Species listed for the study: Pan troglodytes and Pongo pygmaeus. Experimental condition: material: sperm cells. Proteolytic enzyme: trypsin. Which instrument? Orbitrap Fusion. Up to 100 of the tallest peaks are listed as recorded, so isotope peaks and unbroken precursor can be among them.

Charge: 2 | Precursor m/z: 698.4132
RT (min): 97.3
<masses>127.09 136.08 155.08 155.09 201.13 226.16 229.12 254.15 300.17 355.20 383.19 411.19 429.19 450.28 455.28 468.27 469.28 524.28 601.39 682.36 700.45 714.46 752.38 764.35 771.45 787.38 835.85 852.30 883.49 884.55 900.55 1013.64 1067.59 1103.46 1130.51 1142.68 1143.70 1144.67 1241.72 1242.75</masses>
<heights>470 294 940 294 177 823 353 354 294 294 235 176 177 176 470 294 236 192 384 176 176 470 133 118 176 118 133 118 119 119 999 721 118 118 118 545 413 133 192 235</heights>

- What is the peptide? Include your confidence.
  1. GPVEIWLLDLLK [secure]

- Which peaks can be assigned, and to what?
  a2 127.09
b2 155.08
a3 226.16
internal VE 229.12
b3 254.15
b4 383.19
internal LLDL 455.28
y5 601.39
b6 682.36
y7 900.55
y8 1013.64
y9 1142.68

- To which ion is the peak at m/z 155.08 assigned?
  m/z 155.08: b2, the first 2 residues (GP), charge 1+.

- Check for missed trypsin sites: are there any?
  No missed sites.

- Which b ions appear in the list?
  b2, b3, b4 and b6.

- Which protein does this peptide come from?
  DNAH8 isoform 1 (CK820_G0007136, A0A2J8NZF7, Pan troglodytes), residues 1866 to 1877 (other genes whose proteins hold it: 1).